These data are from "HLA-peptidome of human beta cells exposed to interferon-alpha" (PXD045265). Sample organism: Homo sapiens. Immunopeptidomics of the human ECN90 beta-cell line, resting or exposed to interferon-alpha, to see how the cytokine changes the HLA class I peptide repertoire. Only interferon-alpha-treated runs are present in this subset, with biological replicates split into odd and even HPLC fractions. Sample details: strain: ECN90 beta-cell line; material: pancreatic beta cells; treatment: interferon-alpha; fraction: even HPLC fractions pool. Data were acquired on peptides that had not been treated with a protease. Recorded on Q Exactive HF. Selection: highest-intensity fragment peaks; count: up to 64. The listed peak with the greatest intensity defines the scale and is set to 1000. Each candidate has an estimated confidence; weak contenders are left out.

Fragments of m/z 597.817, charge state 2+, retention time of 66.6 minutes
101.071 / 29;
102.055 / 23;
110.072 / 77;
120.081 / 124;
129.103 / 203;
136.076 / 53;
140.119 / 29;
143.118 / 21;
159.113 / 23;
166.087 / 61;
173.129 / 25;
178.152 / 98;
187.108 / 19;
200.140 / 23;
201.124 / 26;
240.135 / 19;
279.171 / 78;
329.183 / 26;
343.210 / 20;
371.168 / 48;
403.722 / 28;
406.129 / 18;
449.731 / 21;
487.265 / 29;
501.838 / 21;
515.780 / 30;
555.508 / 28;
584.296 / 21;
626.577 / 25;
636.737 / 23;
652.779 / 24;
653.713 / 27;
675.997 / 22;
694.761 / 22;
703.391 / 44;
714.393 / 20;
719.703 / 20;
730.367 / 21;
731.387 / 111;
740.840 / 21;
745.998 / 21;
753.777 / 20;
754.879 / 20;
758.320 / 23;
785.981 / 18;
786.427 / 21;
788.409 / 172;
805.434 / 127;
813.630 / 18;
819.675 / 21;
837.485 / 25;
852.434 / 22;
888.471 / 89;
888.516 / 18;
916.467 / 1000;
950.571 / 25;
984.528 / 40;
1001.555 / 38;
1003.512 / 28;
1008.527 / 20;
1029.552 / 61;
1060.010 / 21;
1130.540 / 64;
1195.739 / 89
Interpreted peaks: 101.071: immonium Q; 120.081: immonium F; 159.113: a2; 166.087: y1; 187.108: b2; 279.171: y2; 343.210: b3; 449.731: b9-H2O²⁺; 487.265: b5; 703.391: a7; 731.387: b7; 788.409: b8; 852.434: y8; 888.471: a9; 916.467: b9; 1001.555: a10; 1008.527: y9; 1029.552: b10
Sequence: SVRSGPFGQIF
Assignment confidence: possible
Other candidates: SVRSGPFGQLF - possible
I/L variants: identical fragment masses.
Neutral mass: 1193.619 Da